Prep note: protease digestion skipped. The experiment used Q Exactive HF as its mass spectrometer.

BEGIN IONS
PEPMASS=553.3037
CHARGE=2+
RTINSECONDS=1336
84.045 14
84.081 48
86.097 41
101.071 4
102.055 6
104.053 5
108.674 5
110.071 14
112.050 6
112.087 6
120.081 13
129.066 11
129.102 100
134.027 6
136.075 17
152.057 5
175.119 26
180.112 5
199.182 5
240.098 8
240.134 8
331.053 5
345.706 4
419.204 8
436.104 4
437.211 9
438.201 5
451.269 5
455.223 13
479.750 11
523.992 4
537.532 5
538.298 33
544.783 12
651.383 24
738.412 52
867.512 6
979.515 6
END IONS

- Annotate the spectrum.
  175.119 = y1, 451.269 = y3, 538.298 = y4, 651.383 = y5, 738.412 = y6, 240.098 = b2, 455.223 = b4, 437.211 = b4-H2O, 438.201 = b4-NH3, 84.045 = a1, 84.081 = immonium K-NH3, 86.097 = immonium L/I, 101.071 = immonium Q, 112.087 = immonium R-NH3, 136.075 = immonium Y

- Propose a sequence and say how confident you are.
  [Gln->pyro-Glu]-QQKSISLYR 0.99

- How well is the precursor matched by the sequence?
  +0.1 ppm, based on a calculated m/z of 553.3037.

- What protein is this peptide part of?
  Transmembrane protein 131 (TMEM131, Q92545), residues 94 to 102.

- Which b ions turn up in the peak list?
  b2 and b4.